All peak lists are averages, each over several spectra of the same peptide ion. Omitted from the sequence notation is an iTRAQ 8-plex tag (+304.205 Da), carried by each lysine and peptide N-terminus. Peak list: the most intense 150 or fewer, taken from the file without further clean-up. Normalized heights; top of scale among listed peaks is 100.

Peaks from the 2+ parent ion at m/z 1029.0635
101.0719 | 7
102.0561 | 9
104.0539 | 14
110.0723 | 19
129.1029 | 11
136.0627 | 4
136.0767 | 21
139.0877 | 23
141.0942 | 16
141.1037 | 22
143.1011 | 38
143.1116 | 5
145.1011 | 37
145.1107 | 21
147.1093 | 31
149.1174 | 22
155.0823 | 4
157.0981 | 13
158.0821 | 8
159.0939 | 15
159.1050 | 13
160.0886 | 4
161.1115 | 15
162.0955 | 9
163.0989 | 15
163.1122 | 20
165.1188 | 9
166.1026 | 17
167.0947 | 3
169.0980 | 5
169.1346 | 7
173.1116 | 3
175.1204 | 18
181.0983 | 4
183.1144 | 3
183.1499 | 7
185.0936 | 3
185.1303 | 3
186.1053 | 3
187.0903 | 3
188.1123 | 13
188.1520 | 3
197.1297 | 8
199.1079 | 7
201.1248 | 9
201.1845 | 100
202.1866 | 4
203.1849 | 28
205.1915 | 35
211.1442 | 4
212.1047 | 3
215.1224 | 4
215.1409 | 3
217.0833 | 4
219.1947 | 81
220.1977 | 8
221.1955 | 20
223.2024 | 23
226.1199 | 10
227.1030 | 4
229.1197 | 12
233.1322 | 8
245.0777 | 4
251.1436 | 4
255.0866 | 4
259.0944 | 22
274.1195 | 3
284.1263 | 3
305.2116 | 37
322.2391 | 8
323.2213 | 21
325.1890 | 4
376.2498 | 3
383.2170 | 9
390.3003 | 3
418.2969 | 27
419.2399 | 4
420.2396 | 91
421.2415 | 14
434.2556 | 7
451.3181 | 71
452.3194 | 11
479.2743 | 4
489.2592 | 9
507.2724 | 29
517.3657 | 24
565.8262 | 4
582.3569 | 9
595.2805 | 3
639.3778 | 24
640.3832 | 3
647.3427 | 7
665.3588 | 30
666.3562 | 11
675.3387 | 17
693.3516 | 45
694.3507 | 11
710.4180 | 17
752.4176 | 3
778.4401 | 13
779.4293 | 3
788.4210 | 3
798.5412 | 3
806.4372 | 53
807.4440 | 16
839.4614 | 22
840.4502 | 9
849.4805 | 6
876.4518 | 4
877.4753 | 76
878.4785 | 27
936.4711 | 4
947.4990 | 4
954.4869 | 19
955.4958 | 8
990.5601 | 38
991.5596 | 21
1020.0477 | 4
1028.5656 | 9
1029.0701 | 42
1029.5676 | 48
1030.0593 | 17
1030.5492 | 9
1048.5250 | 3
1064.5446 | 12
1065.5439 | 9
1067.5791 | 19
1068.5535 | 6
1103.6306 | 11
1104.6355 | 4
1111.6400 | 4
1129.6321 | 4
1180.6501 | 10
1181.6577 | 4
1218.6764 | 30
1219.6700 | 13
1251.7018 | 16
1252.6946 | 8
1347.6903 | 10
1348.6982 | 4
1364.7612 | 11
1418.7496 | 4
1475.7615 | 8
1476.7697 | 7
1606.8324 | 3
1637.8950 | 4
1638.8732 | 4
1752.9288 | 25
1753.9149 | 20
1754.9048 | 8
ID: DSWLALLDEAGMK
Conf.: 99%
Not ruled out: -
Modified residues: only the fixed ones; Molecular formula: C78[13C]14H149N21[15N]2O27S; Intensity explained: 48%; Bond coverage: 12 of 12; Taxon: Escherichia coli
Labelled peaks: Imm-E at 102.0561; Imm-M at 104.0539; Imm-W at 159.0939; tag ion at 305.2116; b1 at 420.2396; b1 M+1 at 421.2415; y1 at 451.3181; y1 M+1 at 452.3194; a2 at 479.2743; b2-H2O at 489.2592; b2 at 507.2724; y2 at 582.3569; y3 at 639.3778; y3 M+1 at 640.3832; a3 at 665.3588; a3 M+1 at 666.3562; b3-H2O at 675.3387; b3 at 693.3516; b3 M+1 at 694.3507; y4 at 710.4180; a4 at 778.4401; b4-H2O at 788.4210; b4 at 806.4372; b4 M+1 at 807.4440; y5 at 839.4614; a5 at 849.4805; b5 at 877.4753; b5 M+1 at 878.4785; y6-H2O at 936.4711; y6 at 954.4869; y6 M+1 at 955.4958; b6 at 990.5601; b6 M+1 at 991.5596; precursor-H2O++ at 1020.0477; precursor++ at 1029.0701; precursor++ M+1 at 1029.5676; precursor++ M+2 at 1030.0593; precursor++ M+3 at 1030.5492; y7 at 1067.5791; b7 at 1103.6306; b7 M+1 at 1104.6355; y8 at 1180.6501; y8 M+1 at 1181.6577; b8 at 1218.6764; b8 M+1 at 1219.6700; y9 at 1251.7018; y9 M+1 at 1252.6946; b9 at 1347.6903; b9 M+1 at 1348.6982; y10 at 1364.7612; b10 at 1418.7496; b11 at 1475.7615; b11 M+1 at 1476.7697; b12 at 1606.8324; y12 at 1637.8950; y12 M+1 at 1638.8732

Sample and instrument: Derived from Escherichia coli. Precursor fragmentation: HCD.